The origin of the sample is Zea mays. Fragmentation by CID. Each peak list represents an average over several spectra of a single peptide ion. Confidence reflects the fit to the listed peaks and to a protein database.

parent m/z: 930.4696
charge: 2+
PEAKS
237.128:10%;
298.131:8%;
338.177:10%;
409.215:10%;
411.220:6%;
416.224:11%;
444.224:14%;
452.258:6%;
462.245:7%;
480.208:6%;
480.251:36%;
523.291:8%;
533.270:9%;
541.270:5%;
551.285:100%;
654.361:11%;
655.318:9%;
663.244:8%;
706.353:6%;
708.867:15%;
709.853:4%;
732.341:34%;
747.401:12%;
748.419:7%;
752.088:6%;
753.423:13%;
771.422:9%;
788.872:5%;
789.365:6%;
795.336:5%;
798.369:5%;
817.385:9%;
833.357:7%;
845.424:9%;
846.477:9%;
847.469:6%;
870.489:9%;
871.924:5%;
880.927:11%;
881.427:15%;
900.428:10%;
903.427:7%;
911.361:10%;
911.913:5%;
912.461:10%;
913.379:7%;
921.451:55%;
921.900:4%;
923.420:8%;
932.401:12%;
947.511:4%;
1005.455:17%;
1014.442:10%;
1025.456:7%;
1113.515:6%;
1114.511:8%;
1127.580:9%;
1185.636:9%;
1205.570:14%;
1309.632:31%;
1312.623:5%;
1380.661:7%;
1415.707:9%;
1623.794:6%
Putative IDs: {"VHTAAAPVVTDLSEMYR": "99%"}
Molecular formula: C81H130N22O26S
Calculated mass: 1858.9247 Da
Share of listed intensity explained: 54%
Order not fixed by the main ion series: P7-V8, L12-R17
Peak labels:
- 237.13: b2
- 338.18: b3
- 409.22: b4
- 452.26: a5
- 462.25: b5-H2O
- 480.25: b5
- 523.29: a6
- 533.27: b6-H2O
- 551.29: b6
- 655.32: y11++
- 747.40: b8
- 798.37: y6
- 846.48: b9
- 847.47: b9 isotope
- 871.92: y16-H2O++
- 880.93: y16++
- 881.43: y16++ isotope
- 913.38: y7
- 921.45: prec-H2O++
- 947.51: b10
- 1014.44: y8
- 1113.52: y9
- 1114.51: y9 isotope
- 1309.63: y11
- 1380.66: y12
- 1623.79: y15